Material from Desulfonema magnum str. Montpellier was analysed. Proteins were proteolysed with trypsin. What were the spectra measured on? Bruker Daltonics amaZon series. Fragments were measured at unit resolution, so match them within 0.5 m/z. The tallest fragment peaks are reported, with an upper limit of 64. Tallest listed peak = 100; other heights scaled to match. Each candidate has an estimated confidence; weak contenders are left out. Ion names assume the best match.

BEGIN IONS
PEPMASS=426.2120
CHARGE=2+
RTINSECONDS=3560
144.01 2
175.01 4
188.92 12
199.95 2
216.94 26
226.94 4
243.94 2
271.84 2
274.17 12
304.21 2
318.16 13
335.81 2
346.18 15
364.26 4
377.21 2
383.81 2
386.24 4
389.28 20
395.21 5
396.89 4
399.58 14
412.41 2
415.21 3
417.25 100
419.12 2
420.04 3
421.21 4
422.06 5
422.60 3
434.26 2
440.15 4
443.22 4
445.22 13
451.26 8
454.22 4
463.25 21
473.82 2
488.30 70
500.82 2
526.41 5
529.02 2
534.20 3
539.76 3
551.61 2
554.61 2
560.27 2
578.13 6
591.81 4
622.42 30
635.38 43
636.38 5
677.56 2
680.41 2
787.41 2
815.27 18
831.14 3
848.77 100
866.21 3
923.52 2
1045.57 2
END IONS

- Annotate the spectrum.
  175.01 = y1 | 274.17 = y2 | 389.28 = y3 | 488.30 = y4 | 635.38 = y5 | 318.16 = y5 2+ | 216.94 = b2 | 364.26 = b3 | 463.25 = b4 | 578.13 = b5 | 346.18 = b3-H2O | 445.22 = b4-H2O | 560.27 = b5-H2O | 417.25 = precursor-H2O 2+ | 636.38 = y5 13C

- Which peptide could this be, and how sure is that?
  DTFVDVR
Confidence: near certain
Also possible: -

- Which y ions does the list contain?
  y1, y2, y3, y4 and y5.

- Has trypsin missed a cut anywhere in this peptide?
  It has none.

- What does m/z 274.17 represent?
  It is y2 at m/z 274.17: the last 2 residues (VR), charge 1+.